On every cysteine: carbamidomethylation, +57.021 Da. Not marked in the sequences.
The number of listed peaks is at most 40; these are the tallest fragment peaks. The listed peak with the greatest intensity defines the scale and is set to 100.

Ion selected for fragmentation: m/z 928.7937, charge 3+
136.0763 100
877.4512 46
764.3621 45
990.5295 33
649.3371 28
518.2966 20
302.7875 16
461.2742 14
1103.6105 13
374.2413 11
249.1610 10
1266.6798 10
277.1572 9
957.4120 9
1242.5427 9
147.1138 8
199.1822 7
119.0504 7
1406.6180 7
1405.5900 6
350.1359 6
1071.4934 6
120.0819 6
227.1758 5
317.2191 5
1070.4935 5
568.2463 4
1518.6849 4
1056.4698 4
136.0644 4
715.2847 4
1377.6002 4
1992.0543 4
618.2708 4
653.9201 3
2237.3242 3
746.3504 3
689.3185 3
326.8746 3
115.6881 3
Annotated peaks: 120.08 [immonium F], 136.08 [immonium Y], 147.11 [y1], 199.18 [internal-LL-CO], 227.18 [internal-LL], 249.16 [internal-YL-CO], 277.16 [internal-YL], 317.22 [y3], 350.14 [b3], 374.24 [y4], 461.27 [y5], 518.30 [y6], 568.25 [b5], 649.34 [y7], 715.28 [b6], 746.35 [y8-H2O], 764.36 [y8], 877.45 [y9], 957.41 [b8], 990.53 [y10], 1070.49 [b9], 1071.49 [b9 isotope], 1103.61 [y11], 1242.54 [b11], 1266.68 [y12], 1405.59 [b12], 1518.68 [b13]
Top hit: ADYFAM(ox)ELLDGYLYLLLDMGSGGIK (confidence 99%)
Modified residues: oxidation on M6 | Calculated mass: 2783.3438 Da | Intensity explained: 87% | Cleavages seen: 18 of 24 | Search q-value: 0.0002 | Order not shown by the fragments: A1-Y3, F4-A5, E7-L8, D10-G11, G23-I24

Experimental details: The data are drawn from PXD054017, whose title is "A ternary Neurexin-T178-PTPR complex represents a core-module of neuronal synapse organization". Species in the dataset: Mus musculus and Rattus norvegicus. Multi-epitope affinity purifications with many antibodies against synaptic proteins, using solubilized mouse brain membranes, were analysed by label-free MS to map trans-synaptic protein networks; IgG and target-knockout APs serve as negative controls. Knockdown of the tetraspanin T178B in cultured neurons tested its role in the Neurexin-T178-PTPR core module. enzyme=trypsin. Spectra were acquired by HCD fragmentation.